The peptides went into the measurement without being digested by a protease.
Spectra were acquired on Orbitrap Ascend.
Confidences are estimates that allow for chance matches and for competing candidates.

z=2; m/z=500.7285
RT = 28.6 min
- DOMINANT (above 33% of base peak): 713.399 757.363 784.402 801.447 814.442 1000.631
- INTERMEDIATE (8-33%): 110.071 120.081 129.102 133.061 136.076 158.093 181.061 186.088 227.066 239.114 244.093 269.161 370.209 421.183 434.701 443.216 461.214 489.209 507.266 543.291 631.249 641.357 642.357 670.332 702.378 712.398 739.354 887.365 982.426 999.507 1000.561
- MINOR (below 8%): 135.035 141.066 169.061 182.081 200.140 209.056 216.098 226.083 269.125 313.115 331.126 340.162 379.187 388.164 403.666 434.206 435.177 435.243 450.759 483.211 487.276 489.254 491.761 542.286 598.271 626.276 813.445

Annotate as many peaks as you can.
269.161 is y2+ | 370.209 is y3+ | 507.266 is y4+ | 670.332 is y5+ | 757.363 is y6+ | 379.187 is y6++ | 443.216 is y7++ | 244.093 is b2+ | 331.126 is b3+ | 631.249 is b5+ | 435.177 is b7++ | 489.254 is y4-H2O+ | 739.354 is y6-H2O+ | 434.206 is y7-H2O++ | 434.701 is y7-NH3++ | 226.083 is b2-H2O+ | 227.066 is b2-NH3+ | 313.115 is b3-H2O+ | 216.098 is a2+ | 388.164 is internal SYH | 489.209 is internal SYHT | 110.071 is immonium H | 136.076 is immonium Y

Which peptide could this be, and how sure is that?
DQSYHTHL
Match confidence: confident, 99%
Competing matches: -
Another precursor seems to contribute: NATAVVRHM (2+, m/z 499.76): 186.088 is b2+ | 542.286 is y4+ | 641.357 is y5+ | 712.398 is y6+ | 813.445 is y7+